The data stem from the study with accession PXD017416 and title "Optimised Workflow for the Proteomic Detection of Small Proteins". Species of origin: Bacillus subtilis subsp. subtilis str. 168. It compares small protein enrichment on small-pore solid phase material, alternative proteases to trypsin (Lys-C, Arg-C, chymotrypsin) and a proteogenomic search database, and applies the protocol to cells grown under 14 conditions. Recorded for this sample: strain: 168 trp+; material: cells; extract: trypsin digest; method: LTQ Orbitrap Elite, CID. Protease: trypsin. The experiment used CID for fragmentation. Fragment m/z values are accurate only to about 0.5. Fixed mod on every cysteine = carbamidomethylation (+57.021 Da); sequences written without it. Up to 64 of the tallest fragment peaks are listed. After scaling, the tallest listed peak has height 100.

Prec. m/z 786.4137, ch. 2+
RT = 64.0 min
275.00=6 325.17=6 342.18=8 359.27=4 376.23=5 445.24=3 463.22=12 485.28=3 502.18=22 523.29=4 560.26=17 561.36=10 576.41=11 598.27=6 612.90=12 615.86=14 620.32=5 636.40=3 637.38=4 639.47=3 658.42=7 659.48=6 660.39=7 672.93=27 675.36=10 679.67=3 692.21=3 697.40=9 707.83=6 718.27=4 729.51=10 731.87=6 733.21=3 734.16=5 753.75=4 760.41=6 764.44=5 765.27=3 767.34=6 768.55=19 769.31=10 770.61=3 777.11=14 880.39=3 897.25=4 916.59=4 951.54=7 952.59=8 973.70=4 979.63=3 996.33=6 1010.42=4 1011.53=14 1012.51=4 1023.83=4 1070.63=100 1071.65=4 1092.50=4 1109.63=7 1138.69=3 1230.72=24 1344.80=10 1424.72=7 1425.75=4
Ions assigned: 376.23 [y4] | 463.22 [y5] | 576.41 [y6] | 675.36 [y7] | 916.59 [y9] | 973.70 [y10] | 1070.63 [y11] | 1230.72 [y12] | 615.86 [y12²⁺] | 1344.80 [y13] | 672.93 [y13²⁺] | 729.51 [y14²⁺] | 342.18 [b3] | 502.18 [b4] | 1109.63 [b10] | 1425.75 [b14] | 359.27 [y4-NH3] | 445.24 [y5-H2O] | 658.42 [y7-NH3] | 325.17 [b3-NH3] | 485.28 [b4-NH3] | 767.34 [b7-NH3] | 880.39 [b8-NH3] | 1092.50 [b10-NH3] | 1071.65 [y11 M+1]
Interpretation: NLNCPGQIVISGTAK
Certainty: firm, 99%
Elemental formula: C66H114N20O22S; Precursor error: -0.6 ppm; Intensity explained: 56%; Bonds covered: 11 of 14; Protein match: Malonyl CoA-acyl carrier protein transacylase (fabD, P71019); Organism: Bacillus subtilis; Precursor neutral mass: 1570.813 Da; Cleavage: one end was not made by the enzyme; Stretches of unproven order: Q7-I8, G12-A14